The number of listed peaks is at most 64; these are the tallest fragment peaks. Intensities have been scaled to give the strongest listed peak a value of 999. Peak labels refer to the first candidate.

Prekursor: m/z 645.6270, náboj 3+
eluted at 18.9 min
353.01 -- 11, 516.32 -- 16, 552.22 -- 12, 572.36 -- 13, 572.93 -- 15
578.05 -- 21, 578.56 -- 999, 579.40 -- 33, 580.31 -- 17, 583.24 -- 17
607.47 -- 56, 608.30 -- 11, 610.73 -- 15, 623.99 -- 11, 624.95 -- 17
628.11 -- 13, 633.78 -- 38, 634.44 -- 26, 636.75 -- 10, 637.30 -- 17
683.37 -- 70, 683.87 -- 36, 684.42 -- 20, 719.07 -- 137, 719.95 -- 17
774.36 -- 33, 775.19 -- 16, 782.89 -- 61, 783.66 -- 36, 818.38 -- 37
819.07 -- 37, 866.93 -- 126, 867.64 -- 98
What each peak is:
y11 2+	683.37
y12 2+	719.07
y13 2+	782.89
y14 2+	818.38
y15 2+	866.93
y15 3+	578.56
y16 3+	607.47
Top hit: DSPAQAAEVEHDHMLER
Posterior probability: 90%
Chemical formula: C79H123N25O30S; Mass error: +0.2 ppm; Matched intensity: 71%; Bonds covered: 6 of 16; Protein: Small ribosomal subunit protein eS24 (rps24e, Q9HNL4); Location: 72-88; Organism: Halobacterium salinarum; Precursor neutral mass: 1933.859 Da

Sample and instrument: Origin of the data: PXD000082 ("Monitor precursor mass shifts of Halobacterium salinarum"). The study's record names Halobacterium salinarum and Homo sapiens. Sample details: strain: NRC-1; material: gas vesicle-depleted cell lysate; medium: complex Halobacterium medium with trace metals (CM+). Enzyme: trypsin. Note that the data were acquired on LTQ Orbitrap with CID fragmentation. Fragments were measured at unit resolution, so match them within 0.5 m/z.